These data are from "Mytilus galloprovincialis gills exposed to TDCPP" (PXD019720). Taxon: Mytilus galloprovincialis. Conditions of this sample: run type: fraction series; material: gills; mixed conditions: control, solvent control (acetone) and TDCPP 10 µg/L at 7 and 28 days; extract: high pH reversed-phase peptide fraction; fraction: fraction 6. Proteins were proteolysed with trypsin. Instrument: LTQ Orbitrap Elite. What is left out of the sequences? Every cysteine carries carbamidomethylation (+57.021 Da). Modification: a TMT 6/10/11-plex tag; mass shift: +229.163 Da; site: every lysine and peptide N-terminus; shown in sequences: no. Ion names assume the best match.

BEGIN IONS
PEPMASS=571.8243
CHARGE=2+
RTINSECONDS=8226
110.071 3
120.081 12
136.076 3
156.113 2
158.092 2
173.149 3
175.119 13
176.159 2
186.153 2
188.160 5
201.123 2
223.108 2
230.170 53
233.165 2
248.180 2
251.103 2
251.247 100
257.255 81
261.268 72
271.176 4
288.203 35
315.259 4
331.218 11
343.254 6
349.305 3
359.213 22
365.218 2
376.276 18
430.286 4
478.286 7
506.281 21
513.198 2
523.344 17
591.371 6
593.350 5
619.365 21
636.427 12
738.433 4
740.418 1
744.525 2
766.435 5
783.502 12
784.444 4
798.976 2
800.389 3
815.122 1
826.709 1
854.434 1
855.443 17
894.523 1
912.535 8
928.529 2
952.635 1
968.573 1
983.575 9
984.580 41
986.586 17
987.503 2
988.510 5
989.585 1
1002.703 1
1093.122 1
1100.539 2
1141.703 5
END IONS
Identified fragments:
230.170	intact tag
288.203	y2
855.443	b5
175.119	y1
120.081	imm F
343.254	b1
593.350	b3
430.286	b2
271.176	y2-NH3
315.259	a1
800.389	y6
136.076	imm Y
158.092	y1-NH3
740.418	b4
Ranking: {"LSYFDIR": 0.60, "ISYFDIR": 0.35}
Observed mass: 1141.634 Da